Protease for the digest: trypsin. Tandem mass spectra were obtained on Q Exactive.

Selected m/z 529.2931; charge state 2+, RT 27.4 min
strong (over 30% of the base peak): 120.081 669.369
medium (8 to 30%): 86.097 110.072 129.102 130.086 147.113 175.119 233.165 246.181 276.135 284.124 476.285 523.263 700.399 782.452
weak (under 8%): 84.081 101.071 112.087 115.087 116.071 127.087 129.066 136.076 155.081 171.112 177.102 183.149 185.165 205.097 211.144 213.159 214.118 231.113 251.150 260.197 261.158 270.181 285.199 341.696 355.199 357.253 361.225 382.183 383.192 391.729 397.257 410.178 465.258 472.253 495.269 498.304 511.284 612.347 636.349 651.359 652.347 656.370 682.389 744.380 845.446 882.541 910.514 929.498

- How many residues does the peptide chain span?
  Length: 10 residues.

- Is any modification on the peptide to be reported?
  None to report.

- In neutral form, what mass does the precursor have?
  Computed: 1056.572 Da. Method: (m/z − 1.00728) × 2.

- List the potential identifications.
  AGFLGNTHIK 0.99

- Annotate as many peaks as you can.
  120.08	Imm-F
669.37	y6
276.14	b3
86.10	Imm-L/I
782.45	y7
147.11	y1
233.17	FL-CO internal
129.10	y1-H2O
110.07	Imm-H
130.09	y1-NH3
410.18	GNTH internal
177.10	GF-CO internal
260.20	y2
397.26	y3
391.73	y7^2
84.08	Imm-K-NH3
612.35	y5
205.10	GF internal
129.07	b2
498.30	y4
251.15	HI internal
101.07	a2
652.35	y6-NH3
171.11	LG internal
651.36	y6-H2O
261.16	FL internal

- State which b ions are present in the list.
  b2 and b3.

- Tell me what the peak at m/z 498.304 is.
  m/z 498.304 is identified as y4, representing the last 4 residues (THIK), charge 1+.